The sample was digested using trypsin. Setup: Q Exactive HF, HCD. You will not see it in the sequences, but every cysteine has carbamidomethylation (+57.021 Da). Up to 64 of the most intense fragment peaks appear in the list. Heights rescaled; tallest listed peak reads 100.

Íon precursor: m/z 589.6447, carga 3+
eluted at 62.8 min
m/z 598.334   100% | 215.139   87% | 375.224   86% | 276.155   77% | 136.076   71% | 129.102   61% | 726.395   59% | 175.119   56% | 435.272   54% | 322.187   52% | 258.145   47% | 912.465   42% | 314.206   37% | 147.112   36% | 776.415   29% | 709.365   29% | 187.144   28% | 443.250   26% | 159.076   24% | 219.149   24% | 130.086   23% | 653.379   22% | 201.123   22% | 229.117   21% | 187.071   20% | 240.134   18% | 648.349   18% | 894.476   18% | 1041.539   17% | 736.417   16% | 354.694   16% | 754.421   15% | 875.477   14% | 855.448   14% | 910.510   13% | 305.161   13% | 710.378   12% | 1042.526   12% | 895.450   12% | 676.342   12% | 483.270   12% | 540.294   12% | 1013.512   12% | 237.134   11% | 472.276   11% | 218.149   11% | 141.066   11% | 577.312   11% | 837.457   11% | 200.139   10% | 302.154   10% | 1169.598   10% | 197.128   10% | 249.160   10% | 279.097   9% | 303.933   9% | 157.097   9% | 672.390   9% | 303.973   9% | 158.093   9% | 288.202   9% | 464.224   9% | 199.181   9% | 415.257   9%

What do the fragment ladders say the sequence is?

Precursor m/z = 589.6447, charge = 3+, neutral mass = 1765.912 Da.

Take water plus a proton (19.018) as the start and read the y series from the C-terminus:
y1 175.119: +156.101 = R
y2 322.187: +147.068 = F
y3 435.272: +113.085 = L/I
y4 598.334: +163.062 = Y
y5 726.395: +128.061 = Q
y6 855.448: +129.053 = E
y7 912.465: +57.017 = G
y8 1013.512: +101.047 = T
From: last y ion; to: whole peptide (MH+); difference: 753.41 = a gap (residues unknown)

Here is the b series, read from the N-terminus and starting from a proton (1.007):
b 483.270: +482.263 = a gap (residues unknown)
b 540.294: +57.024 = G
b 653.379: +113.085 = L/I
b 754.421: +101.042 = T
b 1041.539: +287.118 = tentatively T + W, order unknown
b 1169.598: +128.059 = Q

What the steps support is [gap 482.263]GLTTGEQYLFR; they leave the rest open. Leu and Ile weigh the same, so both are written L.

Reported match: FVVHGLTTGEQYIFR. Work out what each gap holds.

482.263 Da is FVVH, whose residues add up to 482.264.
Whole peptide: calculated 1765.915 Da, measured 1765.912.

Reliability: secure
Ion assignments:
- y1, 175.119
- y2, 322.187
- y3, 435.272
- y4, 598.334
- y5, 726.395
- y6, 855.448
- y7, 912.465
- y8, 1013.512
- b4, 483.270
- b5, 540.294
- b6, 653.379
- b7, 754.421
- b10, 1041.539
- b11, 1169.598
- y1-NH3, 158.093
- y2-NH3, 305.161
- y5-NH3, 709.365
- b7-H2O, 736.417
- b8-H2O, 837.457
- b9-H2O, 894.476
- a2, 219.149
- internal TG-H2O, 141.066
- internal TG, 159.076
- internal GE, 187.071
- internal LT-CO, 187.144
- internal LT-H2O, 197.128
- internal LT, 215.139
- internal VH, 237.134
- Imm-Y, 136.076